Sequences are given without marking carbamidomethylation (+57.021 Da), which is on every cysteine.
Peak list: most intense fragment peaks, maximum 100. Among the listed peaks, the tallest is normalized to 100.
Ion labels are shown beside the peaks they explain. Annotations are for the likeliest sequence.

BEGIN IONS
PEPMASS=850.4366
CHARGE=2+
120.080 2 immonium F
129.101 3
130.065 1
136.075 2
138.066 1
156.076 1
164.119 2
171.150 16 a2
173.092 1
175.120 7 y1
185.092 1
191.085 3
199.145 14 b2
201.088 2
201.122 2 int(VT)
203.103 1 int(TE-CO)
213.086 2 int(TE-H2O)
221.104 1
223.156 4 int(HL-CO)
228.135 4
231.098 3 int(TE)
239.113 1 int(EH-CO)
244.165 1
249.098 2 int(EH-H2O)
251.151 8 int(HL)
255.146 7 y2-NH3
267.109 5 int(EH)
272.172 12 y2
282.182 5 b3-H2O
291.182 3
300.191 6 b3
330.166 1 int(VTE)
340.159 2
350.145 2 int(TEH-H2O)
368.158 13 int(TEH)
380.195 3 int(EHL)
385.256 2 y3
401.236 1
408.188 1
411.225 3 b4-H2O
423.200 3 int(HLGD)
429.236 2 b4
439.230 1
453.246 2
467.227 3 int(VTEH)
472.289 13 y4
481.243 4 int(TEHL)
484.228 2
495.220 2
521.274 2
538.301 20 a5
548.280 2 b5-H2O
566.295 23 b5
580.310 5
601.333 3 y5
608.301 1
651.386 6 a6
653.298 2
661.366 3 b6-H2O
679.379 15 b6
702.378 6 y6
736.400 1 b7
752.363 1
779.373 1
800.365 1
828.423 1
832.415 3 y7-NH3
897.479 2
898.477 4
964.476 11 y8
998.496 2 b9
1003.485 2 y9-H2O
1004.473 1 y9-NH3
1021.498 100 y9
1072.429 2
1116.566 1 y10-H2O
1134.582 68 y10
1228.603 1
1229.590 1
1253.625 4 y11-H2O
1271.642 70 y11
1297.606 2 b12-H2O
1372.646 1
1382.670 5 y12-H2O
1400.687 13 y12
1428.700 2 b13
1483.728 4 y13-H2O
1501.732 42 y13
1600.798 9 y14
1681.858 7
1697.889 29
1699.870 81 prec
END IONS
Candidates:
- VVTEHLGDFTESLPR - 0.99
Modifications: none; Formula: C75H118N20O25; Precursor mass error: +0.6 ppm; Protein match: Aminopeptidase N (pepN5, A0ABY3Z653); Location: 558-572; Species: Streptomyces rimosus; Stretches of unproven order: D8-F9

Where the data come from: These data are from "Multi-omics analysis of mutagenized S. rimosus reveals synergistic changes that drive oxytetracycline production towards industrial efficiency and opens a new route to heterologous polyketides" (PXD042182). Source species: Streptomyces rimosus subsp. rimosus. Experimental condition: material: cells. Peptides were generated by digestion with trypsin. Instrument = Q Exactive HF. The software merged each recognised isotope cluster into one peak at charge 1.